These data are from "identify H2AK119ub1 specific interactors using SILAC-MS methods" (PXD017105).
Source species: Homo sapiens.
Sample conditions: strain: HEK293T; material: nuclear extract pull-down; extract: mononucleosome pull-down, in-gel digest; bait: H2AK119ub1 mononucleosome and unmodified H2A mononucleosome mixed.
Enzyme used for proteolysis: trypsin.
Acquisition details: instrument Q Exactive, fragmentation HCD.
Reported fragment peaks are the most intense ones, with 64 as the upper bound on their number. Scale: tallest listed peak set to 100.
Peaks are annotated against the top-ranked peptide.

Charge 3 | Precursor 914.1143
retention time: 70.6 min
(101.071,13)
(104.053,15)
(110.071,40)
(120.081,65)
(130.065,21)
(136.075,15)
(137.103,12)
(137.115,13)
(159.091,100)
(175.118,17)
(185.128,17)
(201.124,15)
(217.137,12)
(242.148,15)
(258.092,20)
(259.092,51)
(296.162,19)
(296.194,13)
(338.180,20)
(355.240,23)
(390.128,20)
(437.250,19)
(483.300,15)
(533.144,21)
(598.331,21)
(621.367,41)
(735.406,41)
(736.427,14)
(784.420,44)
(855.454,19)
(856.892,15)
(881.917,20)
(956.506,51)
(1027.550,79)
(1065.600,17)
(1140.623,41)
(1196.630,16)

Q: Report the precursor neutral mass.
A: It comes to 2739.321 Da, via (m/z − 1.00728) × 3.

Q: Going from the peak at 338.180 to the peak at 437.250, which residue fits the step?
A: Delta = 99.070; match: valine (V) (residue mass 99.068).

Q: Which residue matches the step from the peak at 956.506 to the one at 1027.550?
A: The spacing comes out at 71.044. That corresponds to alanine (A), residue mass 71.037.

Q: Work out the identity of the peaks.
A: 159.091 Imm-W; 1027.550 y10; 120.081 Imm-F; 956.506 y9; 784.420 y7; 735.406 b7; 1140.623 y11; 621.367 b6; 110.071 Imm-H; 355.240 y3; 533.144 internal PC[Carbamidomethyl]C[Carbamidomethyl]D; 598.331 y5; 338.180 b3; 437.250 b4; 855.454 y8; 185.128 internal AL; 242.148 y4^2; 201.124 b2; 483.300 y4; 101.071 Imm-Q; 137.115 y1-H2O

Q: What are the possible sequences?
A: VTHVALNPC[Carbamidomethyl]C[Carbamidomethyl]DWFLATASVDQTVK[Label:13C(6)15N(2)] (confident)

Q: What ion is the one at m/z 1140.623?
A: The ion observed at m/z 1140.623 is y11. It represents the last 11 residues (LATASVDQTVK), charge 1+.

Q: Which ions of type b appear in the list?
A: b2, b3, b4, b6 and b7.